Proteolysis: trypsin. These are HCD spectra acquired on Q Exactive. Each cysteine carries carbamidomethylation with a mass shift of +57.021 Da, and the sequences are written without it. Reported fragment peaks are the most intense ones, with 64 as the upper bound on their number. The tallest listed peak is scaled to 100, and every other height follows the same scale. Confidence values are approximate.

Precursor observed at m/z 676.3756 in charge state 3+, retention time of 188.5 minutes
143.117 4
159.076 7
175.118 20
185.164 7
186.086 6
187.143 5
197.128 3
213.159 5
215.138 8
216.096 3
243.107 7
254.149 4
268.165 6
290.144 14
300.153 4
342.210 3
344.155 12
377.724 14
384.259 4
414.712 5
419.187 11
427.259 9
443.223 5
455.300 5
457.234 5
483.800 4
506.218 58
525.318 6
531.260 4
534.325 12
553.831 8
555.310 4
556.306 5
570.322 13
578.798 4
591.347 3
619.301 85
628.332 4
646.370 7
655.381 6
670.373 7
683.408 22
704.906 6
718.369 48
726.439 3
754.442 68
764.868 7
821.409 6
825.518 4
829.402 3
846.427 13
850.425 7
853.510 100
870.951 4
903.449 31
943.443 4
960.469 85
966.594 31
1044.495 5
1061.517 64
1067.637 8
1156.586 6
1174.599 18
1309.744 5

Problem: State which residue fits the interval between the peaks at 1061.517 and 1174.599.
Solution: The spacing of 113.082 matches leucine or isoleucine (L/I), whose residue mass is 113.084.

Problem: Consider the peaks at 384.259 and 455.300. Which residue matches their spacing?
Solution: The spacing comes out at 71.041. That corresponds to alanine (A), residue mass 71.037.

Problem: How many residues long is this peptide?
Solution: Residues: 20.

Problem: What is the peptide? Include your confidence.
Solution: {"KAALADIAVLTGGQVISEDR": "99%"}

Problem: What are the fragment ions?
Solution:
175.118: y(1)
290.144: y(2)
419.187: y(3)
506.218: y(4)
619.301: y(5)
718.369: y(6)
846.427: y(7)
903.449: y(8)
960.469: y(9)
1061.517: y(10)
531.260: y(10)++
1174.599: y(11)
384.259: b(4)
455.300: b(5)
570.322: b(6)
683.408: b(7)
342.210: b(7)++
754.442: b(8)
377.724: b(8)++
853.510: b(9)
427.259: b(9)++
966.594: b(10)
483.800: b(10)++
1067.637: b(11)
534.325: b(11)++
591.347: b(13)++
1309.744: b(14)
704.906: b(15)++
829.402: y(7)-NH3
414.712: y(7)-H2O++
443.223: y(8)-H2O++
943.443: y(9)-NH3
1044.495: y(10)-NH3
1156.586: y(11)-H2O
578.798: y(11)-H2O++
628.332: y(12)-H2O++
254.149: b(3)-NH3
525.318: b(11)-H2O++
553.831: b(12)-H2O++
646.370: b(14)-H2O++
825.518: a(9)
670.373: prec-H2O+++
159.076: TG internal
185.164: VL-CO internal
186.086: GQ internal
187.143: LT-CO internal
197.128: LT-H2O internal
213.159: VL internal
215.138: LT internal
216.096: TGG internal
243.107: GGQ internal
300.153: LAD internal
344.155: TGGQ internal

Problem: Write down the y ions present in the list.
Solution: y1, y2, y3, y4, y5, y6, y7, y8, y9, y10 and y11.

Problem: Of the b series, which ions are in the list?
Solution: b4, b5, b6, b7, b8, b9, b10, b11, b13, b14 and b15.

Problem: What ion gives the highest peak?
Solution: The m/z 853.510 peak is b(9), meaning the first 9 residues (KAALADIAV), charge 1+.

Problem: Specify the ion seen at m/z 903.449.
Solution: What appears at m/z 903.449 is y(8), namely the last 8 residues (GQVISEDR), charge 1+.